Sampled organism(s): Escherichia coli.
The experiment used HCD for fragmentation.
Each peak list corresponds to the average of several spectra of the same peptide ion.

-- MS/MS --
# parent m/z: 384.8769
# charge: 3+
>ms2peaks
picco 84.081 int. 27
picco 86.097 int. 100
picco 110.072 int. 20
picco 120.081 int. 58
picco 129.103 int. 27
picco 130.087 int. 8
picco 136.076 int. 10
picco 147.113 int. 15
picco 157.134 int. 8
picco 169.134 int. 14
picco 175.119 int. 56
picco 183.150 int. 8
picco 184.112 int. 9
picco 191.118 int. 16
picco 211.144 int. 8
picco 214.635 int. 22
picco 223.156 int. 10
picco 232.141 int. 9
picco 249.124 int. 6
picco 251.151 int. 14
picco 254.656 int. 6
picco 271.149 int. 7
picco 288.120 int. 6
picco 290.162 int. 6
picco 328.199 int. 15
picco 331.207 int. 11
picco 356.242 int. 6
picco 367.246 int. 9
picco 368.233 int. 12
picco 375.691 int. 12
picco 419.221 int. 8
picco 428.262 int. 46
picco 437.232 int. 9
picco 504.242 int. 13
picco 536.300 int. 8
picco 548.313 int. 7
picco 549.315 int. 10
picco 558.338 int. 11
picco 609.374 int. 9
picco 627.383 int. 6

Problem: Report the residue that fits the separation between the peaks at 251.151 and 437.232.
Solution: The gap amounts to 186.081; the matching residue is tryptophan (W) at residue mass 186.079.

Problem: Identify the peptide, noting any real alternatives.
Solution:
1) HIWVINNEK - almost certain, 99%

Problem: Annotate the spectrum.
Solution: imm(K-NH3) (84.081), imm(L/I) (86.097), imm(H) (110.072), y1-H2O (129.103), y1-NH3 (130.087), y1 (147.113), a2 (223.156), b2 (251.151), b3-H2O (419.221), b3 (437.232), y4 (504.242), b4 (536.300)